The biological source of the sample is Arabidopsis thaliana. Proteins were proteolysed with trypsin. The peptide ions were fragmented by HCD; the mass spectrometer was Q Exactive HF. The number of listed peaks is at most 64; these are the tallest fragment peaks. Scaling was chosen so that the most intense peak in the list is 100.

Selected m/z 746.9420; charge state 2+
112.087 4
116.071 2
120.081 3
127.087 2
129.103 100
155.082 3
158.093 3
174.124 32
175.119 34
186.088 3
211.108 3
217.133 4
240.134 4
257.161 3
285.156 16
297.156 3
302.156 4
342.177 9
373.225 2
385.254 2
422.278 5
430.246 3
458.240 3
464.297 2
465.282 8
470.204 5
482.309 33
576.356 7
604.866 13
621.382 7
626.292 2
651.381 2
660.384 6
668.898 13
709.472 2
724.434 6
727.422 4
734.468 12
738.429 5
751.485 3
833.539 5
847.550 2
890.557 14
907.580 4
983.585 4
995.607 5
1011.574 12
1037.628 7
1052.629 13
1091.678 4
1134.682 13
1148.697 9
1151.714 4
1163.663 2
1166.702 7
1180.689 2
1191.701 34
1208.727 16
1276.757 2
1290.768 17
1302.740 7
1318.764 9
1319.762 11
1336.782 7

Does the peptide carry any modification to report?
Reportable modification: yes; carbamidomethylation on the N-terminus.

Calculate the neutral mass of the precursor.
Subtract 1.00728 from the m/z and multiply the result by 2: 1491.869 Da.

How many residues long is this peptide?
It contains 13 residues.

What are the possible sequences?
[Carbamidomethyl]-VQGPFGVIRPPLR, 0.85

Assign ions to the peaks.
129.103 a1, 175.119 y1, 1191.701 y11-NH3, 482.309 y4, 1290.768 a12, 285.156 b2, 1208.727 y11, 890.557 y8-NH3, 1134.682 y10-NH3, 604.866 y11 2+, 668.898 y12 2+, 734.468 y6-NH3, 1011.574 b9, 1319.762 y12-NH3, 1318.764 b12, 342.177 b3, 465.282 y4-NH3, 621.382 y5-NH3, 1037.628 y9-NH3, 576.356 y10 2+, 1336.782 y12, 660.384 y12-NH3 2+, 833.539 y7-NH3, 738.429 p-NH3 2+, 1151.714 y10, 907.580 y8, 112.087 imm R-NH3, 983.585 a9, 158.093 y1-NH3, 120.081 imm F, 257.161 a2, 186.088 int QG, 155.082 int GP, 464.297 y4-H2O, 127.087 int GP-CO, 626.292 b6-NH3, 385.254 y3